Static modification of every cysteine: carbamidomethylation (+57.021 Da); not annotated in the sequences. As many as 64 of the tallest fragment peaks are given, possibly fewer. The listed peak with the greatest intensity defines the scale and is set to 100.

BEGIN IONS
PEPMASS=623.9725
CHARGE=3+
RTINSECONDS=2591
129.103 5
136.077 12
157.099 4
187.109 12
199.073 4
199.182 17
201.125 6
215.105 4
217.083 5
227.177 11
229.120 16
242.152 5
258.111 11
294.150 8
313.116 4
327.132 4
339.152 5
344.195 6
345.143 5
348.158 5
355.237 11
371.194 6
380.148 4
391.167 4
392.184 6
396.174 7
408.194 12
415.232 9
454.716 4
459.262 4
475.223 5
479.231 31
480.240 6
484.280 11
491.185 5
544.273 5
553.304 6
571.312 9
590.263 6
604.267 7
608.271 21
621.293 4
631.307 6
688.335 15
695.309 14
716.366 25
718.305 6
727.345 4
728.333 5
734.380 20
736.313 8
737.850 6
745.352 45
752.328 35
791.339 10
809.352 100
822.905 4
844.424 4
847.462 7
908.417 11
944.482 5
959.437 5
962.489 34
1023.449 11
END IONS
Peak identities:
y1-H2O	129.103
immonium Y	136.077
int. VG	157.099
int. DV-CO	187.109
int. ES-H2O	199.073
a2	199.182
int. LD-CO	201.125
int. DV	215.105
int. ES	217.083
b2	227.177
int. LD	229.120
int. LQ	242.152
int. QE	258.111
y2	294.150
int. QES-H2O	327.132
y6-H2O²⁺	339.152
y3-CH4SO	344.195
int. QES	345.143
y6²⁺	348.158
b3	355.237
int. LQE	371.194
int. ESY	380.148
y3-NH3	391.167
int. YLD	392.184
y8-H2O²⁺	396.174
y3	408.194
y4-CH4SO	415.232
y9²⁺	454.716
y4	479.231
b4	484.280
y5-CH4SO	544.273
b5-H2O	553.304
b5	571.312
y5-H2O	590.263
y5	608.271
y6-CH4SO	631.307
y7-CH4SO	688.335
y6	695.309
b6-H2O	716.366
b6	734.380
y8-CH4SO	745.352
y7	752.328
y8-H2O	791.339
y8	809.352
y9-CH4SO	844.424
b7	847.462
y9	908.417
b8-H2O	944.482
b8	962.489
y10	1023.449
Potential peptides:
* ILQESYLDVGGSEANM(+15.99)K - confident
Precursor mass error: +7.0 ppm; Source protein: Transcription termination factor 2, mitochondrial (MTERF2, Q49AM1); Location: 190-206; Protein's organism: Homo sapiens; Precursor neutral mass: 1868.896 Da

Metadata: Taxon: Homo sapiens. Proteins were digested with trypsin. The spectra were recorded with HCD fragmentation.